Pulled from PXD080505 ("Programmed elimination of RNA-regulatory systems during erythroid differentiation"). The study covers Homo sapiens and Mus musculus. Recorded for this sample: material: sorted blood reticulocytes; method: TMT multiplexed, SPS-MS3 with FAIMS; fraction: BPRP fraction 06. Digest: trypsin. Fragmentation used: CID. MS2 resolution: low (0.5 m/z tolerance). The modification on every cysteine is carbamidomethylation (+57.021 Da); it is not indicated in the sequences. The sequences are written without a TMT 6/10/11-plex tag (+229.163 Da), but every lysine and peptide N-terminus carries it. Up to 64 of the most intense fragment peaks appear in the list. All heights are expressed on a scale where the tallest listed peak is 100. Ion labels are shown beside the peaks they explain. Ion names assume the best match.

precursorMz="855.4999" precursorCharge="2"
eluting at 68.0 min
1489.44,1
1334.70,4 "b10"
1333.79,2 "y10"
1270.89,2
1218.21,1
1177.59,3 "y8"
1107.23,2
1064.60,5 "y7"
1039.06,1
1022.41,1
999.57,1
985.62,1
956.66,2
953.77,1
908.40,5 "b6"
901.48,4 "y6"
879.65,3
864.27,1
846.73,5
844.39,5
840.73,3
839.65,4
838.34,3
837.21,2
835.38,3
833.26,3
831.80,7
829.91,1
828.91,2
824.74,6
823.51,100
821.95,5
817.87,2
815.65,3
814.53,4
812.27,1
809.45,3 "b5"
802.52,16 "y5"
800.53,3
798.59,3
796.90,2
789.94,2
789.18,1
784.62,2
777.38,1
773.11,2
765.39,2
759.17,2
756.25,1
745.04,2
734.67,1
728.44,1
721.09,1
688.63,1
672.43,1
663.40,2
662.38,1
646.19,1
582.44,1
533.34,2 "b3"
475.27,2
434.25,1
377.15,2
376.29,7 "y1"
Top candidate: M[Oxidation]GVIYVPLTDK
Conf.: almost certain, 99%
Formula: C73[13C]8H134N14[15N]2O21S | Explained intensity: 19% | Bond coverage: 6 of 10 | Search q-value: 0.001 | Neutral mass: 1708.985 Da